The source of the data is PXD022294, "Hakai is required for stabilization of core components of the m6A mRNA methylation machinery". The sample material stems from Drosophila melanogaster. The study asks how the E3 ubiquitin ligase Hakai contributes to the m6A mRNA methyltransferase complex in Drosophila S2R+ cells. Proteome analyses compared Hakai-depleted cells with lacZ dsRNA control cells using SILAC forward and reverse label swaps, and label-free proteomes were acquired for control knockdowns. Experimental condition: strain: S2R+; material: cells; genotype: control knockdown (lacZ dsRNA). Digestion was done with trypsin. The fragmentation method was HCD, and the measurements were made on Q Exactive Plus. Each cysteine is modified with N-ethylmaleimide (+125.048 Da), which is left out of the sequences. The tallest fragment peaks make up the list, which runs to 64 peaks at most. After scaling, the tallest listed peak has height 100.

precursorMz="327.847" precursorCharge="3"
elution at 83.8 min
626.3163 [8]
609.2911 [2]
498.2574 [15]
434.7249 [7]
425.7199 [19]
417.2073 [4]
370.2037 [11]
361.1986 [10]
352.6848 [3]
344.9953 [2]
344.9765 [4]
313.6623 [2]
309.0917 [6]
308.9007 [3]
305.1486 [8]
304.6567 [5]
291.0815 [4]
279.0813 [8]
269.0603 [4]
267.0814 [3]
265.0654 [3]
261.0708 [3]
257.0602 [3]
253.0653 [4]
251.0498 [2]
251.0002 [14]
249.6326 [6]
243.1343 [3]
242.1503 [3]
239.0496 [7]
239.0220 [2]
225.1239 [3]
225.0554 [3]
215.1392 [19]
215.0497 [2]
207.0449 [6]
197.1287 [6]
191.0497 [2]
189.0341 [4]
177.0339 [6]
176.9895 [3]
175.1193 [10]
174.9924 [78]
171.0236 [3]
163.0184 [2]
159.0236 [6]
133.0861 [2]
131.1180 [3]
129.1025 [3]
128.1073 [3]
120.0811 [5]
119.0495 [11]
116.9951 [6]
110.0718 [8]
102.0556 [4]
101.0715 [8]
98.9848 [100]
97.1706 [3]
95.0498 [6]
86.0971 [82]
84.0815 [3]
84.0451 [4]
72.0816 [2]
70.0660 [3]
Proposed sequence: LELQHWR [99%]
Modifications: none; Calculated mass: 980.5192 Da; Explained intensity: 39%; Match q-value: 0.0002; Stretches of unproven order: none
Ions assigned: {"84.05": "E-H2O immonium", "86.10": "L/I immonium", "101.07": "Q immonium", "102.06": "E immonium", "110.07": "H immonium", "175.12": "y1+", "215.14": "a2+", "225.12": "b2-H2O+", "243.13": "b2+", "249.63": "y3++", "305.15": "y4-NH3++", "313.66": "y4++", "361.20": "y2+", "370.20": "y5++", "425.72": "y6-H2O++", "434.72": "y6++", "498.26": "y3+", "609.29": "y4-NH3+", "626.32": "y4+"}